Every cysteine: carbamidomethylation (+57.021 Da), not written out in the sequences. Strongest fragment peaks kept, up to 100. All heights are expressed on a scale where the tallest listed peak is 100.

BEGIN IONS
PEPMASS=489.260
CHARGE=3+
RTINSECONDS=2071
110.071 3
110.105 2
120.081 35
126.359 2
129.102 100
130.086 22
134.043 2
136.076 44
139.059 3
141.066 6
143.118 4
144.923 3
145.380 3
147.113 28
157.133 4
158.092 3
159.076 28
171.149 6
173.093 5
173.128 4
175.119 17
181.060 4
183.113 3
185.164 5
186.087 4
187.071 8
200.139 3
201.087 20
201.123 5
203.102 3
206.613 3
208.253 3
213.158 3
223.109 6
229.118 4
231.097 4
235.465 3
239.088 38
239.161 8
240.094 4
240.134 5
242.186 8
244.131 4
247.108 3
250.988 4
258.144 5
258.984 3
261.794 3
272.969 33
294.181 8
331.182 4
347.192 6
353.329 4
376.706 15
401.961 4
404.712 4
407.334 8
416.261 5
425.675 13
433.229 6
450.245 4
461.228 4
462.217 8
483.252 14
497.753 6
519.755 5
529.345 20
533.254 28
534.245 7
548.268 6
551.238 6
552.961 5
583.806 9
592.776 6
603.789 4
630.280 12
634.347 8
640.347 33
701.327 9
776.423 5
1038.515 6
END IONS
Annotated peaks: 147.113 y1 +K | 347.192 y3 +AE | 462.217 y4 +N(+0.98) | 533.254 y5 +A | 331.182 y6(2+) +K | 404.712 y7(2+) +F | 1038.515 y9 +TE | 519.755 y9(2+) | 583.806 y10(2+) +K | 640.347 y11(2+) +L | 187.071 b2 +DA | 129.102 y1-18 | 130.086 y1-17 | 258.144 y2-18 | 159.076 a2 | 483.252 precursor-18(3+) | 120.081 Imm-F
Suggested sequence: DALKTEFKAN(+0.98)AEK
Match probability: 0.90
Mods: deamidation on N10
Chemical formula: C64H104N16O23
Intensity explained: 43%
Bonds covered: 9 of 12
From protein: ATP synthase F(1) complex subunit epsilon, mitochondrial (ATP5F1E, P56381)
Neutral mass: 1464.758 Da

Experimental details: Sample from Homo sapiens. Proteolysis was carried out with trypsin. The technique used to fragment the peptides was HCD.